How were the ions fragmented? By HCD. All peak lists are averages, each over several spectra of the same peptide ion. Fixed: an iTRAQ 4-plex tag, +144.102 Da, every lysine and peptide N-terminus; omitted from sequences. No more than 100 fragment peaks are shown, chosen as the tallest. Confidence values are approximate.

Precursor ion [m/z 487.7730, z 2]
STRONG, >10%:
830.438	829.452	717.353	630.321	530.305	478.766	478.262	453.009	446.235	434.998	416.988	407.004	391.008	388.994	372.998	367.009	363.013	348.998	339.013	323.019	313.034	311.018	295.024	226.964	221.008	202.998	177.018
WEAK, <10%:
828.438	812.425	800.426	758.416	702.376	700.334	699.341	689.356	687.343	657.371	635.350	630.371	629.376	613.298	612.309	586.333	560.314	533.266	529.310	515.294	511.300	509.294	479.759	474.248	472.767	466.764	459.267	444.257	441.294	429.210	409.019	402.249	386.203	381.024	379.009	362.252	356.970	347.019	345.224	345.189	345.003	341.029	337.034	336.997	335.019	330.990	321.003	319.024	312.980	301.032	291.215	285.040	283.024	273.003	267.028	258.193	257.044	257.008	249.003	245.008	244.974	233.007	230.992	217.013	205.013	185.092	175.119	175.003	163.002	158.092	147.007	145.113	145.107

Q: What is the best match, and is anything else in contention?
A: LSPSPSSR
ID confidence: very strong

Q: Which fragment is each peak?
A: 145.107 [whole tag]; 158.092 [y1-NH3]; 175.119 [y1]; 258.193 [b1]; 345.224 [b2]; 429.210 [y4-NH3]; 446.235 [y4]; 478.766 [prec-H2O²⁺]; 511.300 [b4-H2O]; 529.310 [b4]; 533.266 [y5]; 612.309 [y6-H2O]; 613.298 [y6-NH3]; 630.321 [y6]; 699.341 [y7-H2O]; 700.334 [y7-H2O M+1]; 717.353 [y7]; 800.426 [b7]